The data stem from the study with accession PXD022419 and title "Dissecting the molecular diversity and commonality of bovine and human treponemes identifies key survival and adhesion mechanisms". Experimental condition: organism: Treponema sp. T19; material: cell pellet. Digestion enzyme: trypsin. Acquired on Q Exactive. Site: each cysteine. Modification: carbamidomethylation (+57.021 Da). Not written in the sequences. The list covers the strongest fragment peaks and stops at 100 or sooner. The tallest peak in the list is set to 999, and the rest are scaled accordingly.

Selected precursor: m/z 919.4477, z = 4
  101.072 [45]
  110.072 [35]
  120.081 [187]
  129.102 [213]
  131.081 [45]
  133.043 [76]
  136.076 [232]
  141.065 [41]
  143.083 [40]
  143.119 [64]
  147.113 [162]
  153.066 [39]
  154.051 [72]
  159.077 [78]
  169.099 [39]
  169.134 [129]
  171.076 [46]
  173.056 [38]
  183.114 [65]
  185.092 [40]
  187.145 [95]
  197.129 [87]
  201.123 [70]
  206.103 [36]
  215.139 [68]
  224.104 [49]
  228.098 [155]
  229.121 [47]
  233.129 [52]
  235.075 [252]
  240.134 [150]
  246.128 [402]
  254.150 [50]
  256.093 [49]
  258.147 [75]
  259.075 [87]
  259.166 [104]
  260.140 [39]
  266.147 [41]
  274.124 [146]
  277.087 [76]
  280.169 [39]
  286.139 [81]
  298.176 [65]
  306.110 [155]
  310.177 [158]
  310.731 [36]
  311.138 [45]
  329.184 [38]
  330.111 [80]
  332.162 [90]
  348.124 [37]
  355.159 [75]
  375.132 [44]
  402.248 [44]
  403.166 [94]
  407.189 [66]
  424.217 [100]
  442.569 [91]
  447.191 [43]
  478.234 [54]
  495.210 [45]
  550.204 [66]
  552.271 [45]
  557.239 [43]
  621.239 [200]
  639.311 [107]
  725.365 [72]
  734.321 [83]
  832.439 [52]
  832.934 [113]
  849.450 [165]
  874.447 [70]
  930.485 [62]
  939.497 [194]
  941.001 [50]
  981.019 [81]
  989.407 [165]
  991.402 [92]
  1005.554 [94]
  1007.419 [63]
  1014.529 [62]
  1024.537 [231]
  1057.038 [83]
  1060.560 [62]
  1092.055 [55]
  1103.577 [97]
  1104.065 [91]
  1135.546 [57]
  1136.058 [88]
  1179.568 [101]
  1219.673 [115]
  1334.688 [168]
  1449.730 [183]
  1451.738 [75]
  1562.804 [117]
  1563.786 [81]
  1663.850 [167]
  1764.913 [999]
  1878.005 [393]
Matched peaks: y1 +K 147.11 | y2 +Y 310.18 | y3 +N 424.22 | y4 +Q 552.27 | y5 +S 639.31 | y7 +PL 849.45 | y8 +R 1005.55 | y10 +TL 1219.67 | y11 +D 1334.69 | y12 +D 1449.73 | y12^2 725.37 | y13 +L 1562.80 | y14 +T 1663.85 | y14^2 832.44 | y15 +T 1764.91 | y16 +L 1878.01 | y16^2 939.50 | y19^2 +ASM[Oxidation] 1092.06 | b2 +CL 274.12 | b3 +E 403.17 | b4 +M[Oxidation] 550.20 | b5 +A 621.24 | b6 +L 734.32 | b9 +DGT 1007.42 | y1-18 129.10 | y3-17 407.19 | y15-17^2 874.45 | y16-18^2 930.49 | b5-64 557.24 | b9-18 989.41 | a1 133.04 | a2 246.13 | GT-28 internal 131.08 | GT-18 internal 141.07 | GT internal 159.08 | DG internal 173.06 | LS-18 internal 183.11 | TL-28 internal 187.15 | TL-18 internal 197.13 | LS internal 201.12 | TL internal 215.14 | LD internal 229.12 | SM[Oxidation] internal 235.08 | GLS-18 internal 240.13 | GLS internal 258.15 | EM[Oxidation]-18 internal 259.08 | EM[Oxidation] internal 277.09 | LDG internal 286.14 | PLS internal 298.18 | ASM[Oxidation] internal 306.11 | LSQ internal 329.18 | EM[Oxidation]A-18 internal 330.11 | M[Oxidation]AL internal 332.16 | EM[Oxidation]A internal 348.12 | M[Oxidation]ALD internal 447.19 | Q immonium 101.07 | Y immonium 136.08
What it could be:
* CLEM[Oxidation]ALDGTLDGLSASM[Oxidation]LTTLDDTLRPLSQNYK (0.99)
Modified residues: oxidation on M4 and oxidation on M17 | Elemental formula: C154H256N40O57S3 | Share of listed intensity explained: 70% | Bond coverage: 21 of 32